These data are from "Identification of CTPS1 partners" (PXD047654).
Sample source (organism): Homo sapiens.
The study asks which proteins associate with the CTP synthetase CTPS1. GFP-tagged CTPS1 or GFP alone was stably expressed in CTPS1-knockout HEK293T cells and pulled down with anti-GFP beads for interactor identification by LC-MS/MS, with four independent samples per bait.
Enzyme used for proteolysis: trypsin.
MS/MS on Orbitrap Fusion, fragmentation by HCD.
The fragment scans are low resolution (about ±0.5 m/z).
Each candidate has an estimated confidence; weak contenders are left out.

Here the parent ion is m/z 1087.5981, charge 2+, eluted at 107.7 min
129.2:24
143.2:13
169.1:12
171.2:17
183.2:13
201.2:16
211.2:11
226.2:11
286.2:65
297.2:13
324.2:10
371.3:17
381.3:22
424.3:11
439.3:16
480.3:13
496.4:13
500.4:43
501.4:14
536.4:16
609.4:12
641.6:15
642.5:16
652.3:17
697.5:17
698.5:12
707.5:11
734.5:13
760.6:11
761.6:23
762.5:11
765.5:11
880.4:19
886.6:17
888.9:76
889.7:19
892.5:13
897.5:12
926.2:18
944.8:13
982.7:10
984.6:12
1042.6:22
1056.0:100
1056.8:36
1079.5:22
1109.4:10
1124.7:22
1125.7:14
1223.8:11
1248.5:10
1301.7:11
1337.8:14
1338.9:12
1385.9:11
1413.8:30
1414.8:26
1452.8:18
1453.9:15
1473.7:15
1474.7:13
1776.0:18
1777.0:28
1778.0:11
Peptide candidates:
1) GLDIPLLDNVINYSFPAKGK: 0.99
Modified residues: none | Elemental formula: C101H160N24O29 | Theoretical neutral mass: 2173.1783 Da | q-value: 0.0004 | Protein match: ATP-dependent RNA helicase DDX54 (DDX54, Q8TDD1) | Residues: 401-420 | Measured neutral mass: 2173.182 Da | Stretches of unproven order: G1-L2, I11-N12, S14-F15, P16-K20
What each peak is:
129.2: y1-H2O
143.2: a2
171.2: b2
286.2: b3
371.3: a4
381.3: b4-H2O
496.4: b5
500.4: y5
501.4: y5 isotope
609.4: b6
734.5: y7
888.9: y16^2
897.5: y8
1124.7: y10
1125.7: y10 isotope
1223.8: y11
1337.8: y12
1338.9: y12 isotope
1452.8: y13
1453.9: y13 isotope
1776.0: y16